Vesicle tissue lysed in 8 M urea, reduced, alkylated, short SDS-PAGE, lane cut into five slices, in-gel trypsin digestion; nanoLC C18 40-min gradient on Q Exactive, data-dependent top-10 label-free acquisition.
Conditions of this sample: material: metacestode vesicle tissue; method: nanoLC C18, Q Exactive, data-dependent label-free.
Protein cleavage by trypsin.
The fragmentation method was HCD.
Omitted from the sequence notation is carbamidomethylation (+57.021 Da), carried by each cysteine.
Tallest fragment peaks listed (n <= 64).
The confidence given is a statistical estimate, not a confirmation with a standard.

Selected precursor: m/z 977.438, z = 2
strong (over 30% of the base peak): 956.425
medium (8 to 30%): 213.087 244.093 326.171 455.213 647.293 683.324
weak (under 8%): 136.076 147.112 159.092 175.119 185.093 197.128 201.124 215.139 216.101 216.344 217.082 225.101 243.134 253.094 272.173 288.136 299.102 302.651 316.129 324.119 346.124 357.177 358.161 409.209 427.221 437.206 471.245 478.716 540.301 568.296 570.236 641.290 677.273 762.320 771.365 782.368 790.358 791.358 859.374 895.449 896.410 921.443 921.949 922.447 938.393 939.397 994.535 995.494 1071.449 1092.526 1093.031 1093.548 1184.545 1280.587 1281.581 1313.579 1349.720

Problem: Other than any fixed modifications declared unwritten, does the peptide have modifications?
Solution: No, none.

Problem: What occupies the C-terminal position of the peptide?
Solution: The residue is arginine (R).

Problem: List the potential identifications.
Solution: WEPDLELDPPDSQCPR
Posterior probability: 99%

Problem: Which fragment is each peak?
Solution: 956.425 = y8+ | 213.087 = PD internal | 455.213 = EPDL internal | 683.324 = PDLELD internal | 326.171 = PDL internal | 647.293 = y5+ | 1071.449 = y9+ | 859.374 = y7+ | 175.119 = y1+ | 243.134 = LE internal | 478.716 = y8++ | 939.397 = y8-NH3+ | 272.173 = y2+ | 316.129 = b2+ | 568.296 = PDLEL internal | 1184.545 = y10+ | 159.092 = W immonium | 641.290 = b5+ | 358.161 = DLE internal | 762.320 = y6+ | 288.136 = a2+ | 1313.579 = y11+ | 471.245 = DLEL internal | 185.093 = PD-CO internal | 215.139 = LE-CO internal

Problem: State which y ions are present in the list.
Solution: y1, y2, y5, y6, y7, y8, y9, y10 and y11.